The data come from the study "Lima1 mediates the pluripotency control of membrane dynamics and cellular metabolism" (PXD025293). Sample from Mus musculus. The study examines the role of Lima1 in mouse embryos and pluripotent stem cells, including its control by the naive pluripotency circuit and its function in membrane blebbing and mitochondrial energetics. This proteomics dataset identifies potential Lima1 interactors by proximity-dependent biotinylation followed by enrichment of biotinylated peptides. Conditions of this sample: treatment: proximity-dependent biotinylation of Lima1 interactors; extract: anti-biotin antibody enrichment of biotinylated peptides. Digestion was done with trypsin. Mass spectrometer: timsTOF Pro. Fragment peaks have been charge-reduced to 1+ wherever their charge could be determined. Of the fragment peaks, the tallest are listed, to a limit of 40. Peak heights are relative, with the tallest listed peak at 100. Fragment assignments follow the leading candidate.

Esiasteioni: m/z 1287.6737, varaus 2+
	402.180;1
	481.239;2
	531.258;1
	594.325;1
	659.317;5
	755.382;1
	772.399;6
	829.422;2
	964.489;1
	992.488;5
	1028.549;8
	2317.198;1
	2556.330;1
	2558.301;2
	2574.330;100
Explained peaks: 402.180 int. C[Carbamidomethyl]LQ; 481.239 y4; 531.258 b5; 594.325 y5; 659.317 b6; 772.399 b7; 829.422 b8; 964.489 a9; 992.488 b9; 1028.549 y9; 2317.198 y21; 2574.330 precursor
Best hit: ASVC[Carbamidomethyl]LQIGYPTVASVPHSIINGYK (0.90)
Elemental formula: C116H184N30O34S; Calculated mass: 2573.3312 Da; Explained intensity: 97%; Cleavages seen: 9 of 23; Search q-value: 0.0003; Organism: Mus musculus